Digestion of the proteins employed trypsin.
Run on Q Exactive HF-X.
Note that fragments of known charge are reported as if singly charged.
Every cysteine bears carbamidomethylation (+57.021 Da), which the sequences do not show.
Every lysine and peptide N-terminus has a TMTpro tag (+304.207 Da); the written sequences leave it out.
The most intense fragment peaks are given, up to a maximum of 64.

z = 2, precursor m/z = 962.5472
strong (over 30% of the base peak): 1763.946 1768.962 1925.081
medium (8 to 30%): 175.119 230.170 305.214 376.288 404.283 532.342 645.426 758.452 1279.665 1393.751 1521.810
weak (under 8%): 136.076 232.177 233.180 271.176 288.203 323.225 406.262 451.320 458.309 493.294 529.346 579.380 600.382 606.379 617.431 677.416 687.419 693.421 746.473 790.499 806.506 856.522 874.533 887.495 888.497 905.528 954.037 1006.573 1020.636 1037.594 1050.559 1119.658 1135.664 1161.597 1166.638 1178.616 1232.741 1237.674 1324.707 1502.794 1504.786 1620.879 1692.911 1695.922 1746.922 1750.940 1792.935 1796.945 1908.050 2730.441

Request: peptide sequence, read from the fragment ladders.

Precursor record: m/z 962.5472 | charge 2+ | neutral mass 1923.080 Da.

Reading the y ions from the C-terminus, with water plus a proton (19.018) as the start:
y1 175.119: +156.101 = R
y2 288.203: +113.084 = L/I
y4 458.309: +170.106 = possibly A + V, or G + L/I (order not shown)
y5 529.346: +71.037 = A
y6 600.382: +71.036 = A
y7 687.419: +87.037 = S
y8 758.452: +71.033 = A
y9 887.495: +129.043 = E
y10 1050.559: +163.064 = Y
y11 1178.616: +128.057 = Q
y12 1279.665: +101.049 = T
The gap from the last y ion to the whole peptide (MH+) is 644.42, which corresponds to a gap (residues unknown)

b series, N-terminal end first, starting from the mass of a proton (1.007):
b1 404.283: +403.276 = V with the terminal +304.21
b2 532.342: +128.059 = Q
b3 645.426: +113.084 = L/I
b4 746.473: +101.047 = T
b5 874.533: +128.060 = Q
b6 1037.594: +163.061 = Y
b7 1166.638: +129.044 = E
b8 1237.674: +71.036 = A
b9 1324.707: +87.033 = S

Result: VQLTQYEASAA<gap 170.106>LR, incomplete where a mass is shown. Mass does not tell L from I, so L stands for either.

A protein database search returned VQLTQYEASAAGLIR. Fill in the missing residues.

The gap of 170.106 is GL, calculated 170.106.
Its calculated mass is 1923.075 Da, and the precursor gives 1923.080.

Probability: 99%
Ion assignments:
175.119 → y1 +R
288.203 → y2 +I
458.309 → y4 +GL
529.346 → y5 +A
600.382 → y6 +A
687.419 → y7 +S
758.452 → y8 +A
887.495 → y9 +E
1050.559 → y10 +Y
1178.616 → y11 +Q
1279.665 → y12 +T
404.283 → b1 +V
532.342 → b2 +Q
645.426 → b3 +L
746.473 → b4 +T
874.533 → b5 +Q
1037.594 → b6 +Y
1166.638 → b7 +E
1237.674 → b8 +A
1324.707 → b9 +S
271.176 → y2-17
1161.597 → y11-17
1502.794 → y14-18
856.522 → b5-18
376.288 → a1
617.431 → a3
954.037 → p-17^2
136.076 → Y immonium
305.214 → intact tag